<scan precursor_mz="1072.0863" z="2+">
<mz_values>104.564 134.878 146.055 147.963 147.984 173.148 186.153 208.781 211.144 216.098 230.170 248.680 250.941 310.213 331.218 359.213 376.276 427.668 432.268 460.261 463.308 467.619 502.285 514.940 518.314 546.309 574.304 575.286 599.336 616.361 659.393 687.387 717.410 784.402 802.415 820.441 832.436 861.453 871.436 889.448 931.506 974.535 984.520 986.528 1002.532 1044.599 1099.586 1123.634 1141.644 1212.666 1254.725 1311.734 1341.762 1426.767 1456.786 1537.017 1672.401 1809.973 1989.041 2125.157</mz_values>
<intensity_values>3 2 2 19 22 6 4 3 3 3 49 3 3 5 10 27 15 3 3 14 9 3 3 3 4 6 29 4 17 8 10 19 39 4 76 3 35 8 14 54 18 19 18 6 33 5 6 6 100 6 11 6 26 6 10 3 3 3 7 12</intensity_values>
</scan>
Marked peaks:
y1 376.276
y2 463.308
y3 616.361
y4 717.410
y5 832.436
y6 931.506
y7 1044.599
y8 1141.644
y9 1254.725
y10 1341.762
y11 1456.786
b1 359.213
b2 460.261
b3 574.304
b4 687.387
b5 802.415
b6 889.448
b7 1002.532
b8 1099.586
b9 1212.666
b10 1311.734
b11 1426.767
y3-NH3 599.336
y8-H2O 1123.634
b5-H2O 784.402
b6-H2O 871.436
b7-H2O 984.520
a1 331.218
a2 432.268
a3 546.309
a4 659.393
a6 861.453
a7 974.535
internal LP 211.144
internal TN 216.098
internal PLV 310.213
tag ion 230.170
Call: [+229.1629]-ETNLDSLPLVDTH[+15.9949]SK[+229.1629]
Confidence: good, 90%
Lower-ranked matches: nothing close
Mods: a TMT 6/10/11-plex tag on the N-terminus, oxidation on H13 and a TMT 6/10/11-plex tag on K15 | Molecular formula: C87[13C]8H157N21[15N]2O32 | Mass error: +0.3 ppm | Intensity explained: 86% | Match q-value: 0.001 | Observed mass: 2142.158 Da | Order not shown by the fragments: none

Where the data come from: The specimen is from Canis lupus familiaris. Experimental condition: strain: MDCK-II. Enzymatic digestion was performed using trypsin. The experiment used Orbitrap Fusion Lumos as its mass spectrometer.